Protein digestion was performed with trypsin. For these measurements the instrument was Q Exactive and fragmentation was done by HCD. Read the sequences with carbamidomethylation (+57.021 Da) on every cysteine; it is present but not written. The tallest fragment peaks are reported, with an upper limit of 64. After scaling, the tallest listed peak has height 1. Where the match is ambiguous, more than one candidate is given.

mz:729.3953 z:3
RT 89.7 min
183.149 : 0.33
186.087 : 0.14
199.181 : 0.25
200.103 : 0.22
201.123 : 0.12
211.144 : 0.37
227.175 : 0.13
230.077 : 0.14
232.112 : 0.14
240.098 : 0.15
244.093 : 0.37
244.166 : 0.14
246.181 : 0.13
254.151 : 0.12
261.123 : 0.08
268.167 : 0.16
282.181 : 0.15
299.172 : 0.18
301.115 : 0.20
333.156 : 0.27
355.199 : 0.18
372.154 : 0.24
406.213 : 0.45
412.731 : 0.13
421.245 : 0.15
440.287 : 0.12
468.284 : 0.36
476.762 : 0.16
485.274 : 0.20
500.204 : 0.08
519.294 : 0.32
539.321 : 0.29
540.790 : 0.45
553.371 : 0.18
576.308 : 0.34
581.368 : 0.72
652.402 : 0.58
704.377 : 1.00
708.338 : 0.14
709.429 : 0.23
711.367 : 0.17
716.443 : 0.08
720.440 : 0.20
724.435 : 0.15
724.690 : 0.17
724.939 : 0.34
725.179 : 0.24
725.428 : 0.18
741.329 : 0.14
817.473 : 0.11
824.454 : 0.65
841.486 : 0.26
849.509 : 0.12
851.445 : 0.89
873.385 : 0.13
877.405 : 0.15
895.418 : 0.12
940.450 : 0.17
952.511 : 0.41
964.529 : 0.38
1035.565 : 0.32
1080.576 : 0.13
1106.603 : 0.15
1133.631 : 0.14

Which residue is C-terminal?
The residue is lysine (K).

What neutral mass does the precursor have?
2185.164 Da, calculated as (m/z − 1.00728) × 3.

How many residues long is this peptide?
21 amino acid residues.

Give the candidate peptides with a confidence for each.
IPISGIAGDQQAALFGQLCVK
Estimated confidence: probable
Alternatives: PIISGIAGDQQAALFGQLCVK, unlikely

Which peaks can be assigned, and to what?
183.149 -> a2+ | 186.087 -> GQ internal | 200.103 -> QA internal | 201.123 -> IS internal | 211.144 -> b2+ | 244.093 -> DQ internal | 246.181 -> y2+ | 299.172 -> GQL internal | 301.115 -> GDQ internal | 333.156 -> FGQ internal | 355.199 -> PISG internal | 372.154 -> DQQ internal | 406.213 -> y3+ | 440.287 -> a5+ | 468.284 -> b5+ | 519.294 -> y4+ | 539.321 -> PISGIA internal | 553.371 -> a6+ | 581.368 -> b6+ | 652.402 -> b7+ | 704.377 -> y6+ | 709.429 -> b8+ | 824.454 -> b9+ | 851.445 -> y7+ | 952.511 -> b10+ | 964.529 -> y8+ | 1035.565 -> y9+ | 1080.576 -> b11+ | 1106.603 -> y10+

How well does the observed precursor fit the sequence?
The deviation from the calculated m/z of 729.3928 is +3.4 ppm.

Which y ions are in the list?
y2, y3, y4, y6, y7, y8, y9 and y10.